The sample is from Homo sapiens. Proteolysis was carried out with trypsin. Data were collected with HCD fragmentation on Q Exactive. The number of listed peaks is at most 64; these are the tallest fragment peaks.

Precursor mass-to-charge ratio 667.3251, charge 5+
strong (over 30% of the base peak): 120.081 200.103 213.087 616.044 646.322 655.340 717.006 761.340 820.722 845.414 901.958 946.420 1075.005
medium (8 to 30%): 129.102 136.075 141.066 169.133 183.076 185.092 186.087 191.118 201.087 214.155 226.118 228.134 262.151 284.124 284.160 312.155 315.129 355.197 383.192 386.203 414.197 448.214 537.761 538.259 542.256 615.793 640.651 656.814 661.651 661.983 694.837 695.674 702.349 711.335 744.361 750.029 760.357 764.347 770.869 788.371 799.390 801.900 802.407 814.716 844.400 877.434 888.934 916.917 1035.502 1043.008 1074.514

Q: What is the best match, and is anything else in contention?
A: GGAEVQIFAPDVPQM(+15.99)HVIDHTKGQPSEGESR
Match confidence: 99%

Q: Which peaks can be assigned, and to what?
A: 120.081 immonium F | 183.076 int. AE-18 | 185.092 int. PS | 186.087 b3 | 201.087 int. AE | 213.087 int. PD | 226.118 int. PQ | 228.134 int. VQ | 262.151 y2 | 284.124 int. APD | 312.155 int. PDV | 315.129 b4 | 383.192 int. APDV | 386.203 a5 | 414.197 b5 | 448.214 y4 | 537.761 y10^2+ | 542.256 b6 | 655.340 b7 | 656.814 y12^2+ | 717.006 y19^3+ | 750.029 y20^3+ | 761.340 y7 | 770.869 y14^2+ | 788.371 y21^3+ | 802.407 b8 | 820.722 y22^3+ | 844.400 y23^3+ | 888.934 y16^2+ | 946.420 y9 | 1043.008 y19-64^2+ | 1074.514 y10 | 1075.005 y19^2+

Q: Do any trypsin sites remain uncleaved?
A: Yes, 1: after K22.

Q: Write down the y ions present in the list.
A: y2, y4, y7, y9, y10, y12, y14, y16, y19, y20, y21, y22 and y23.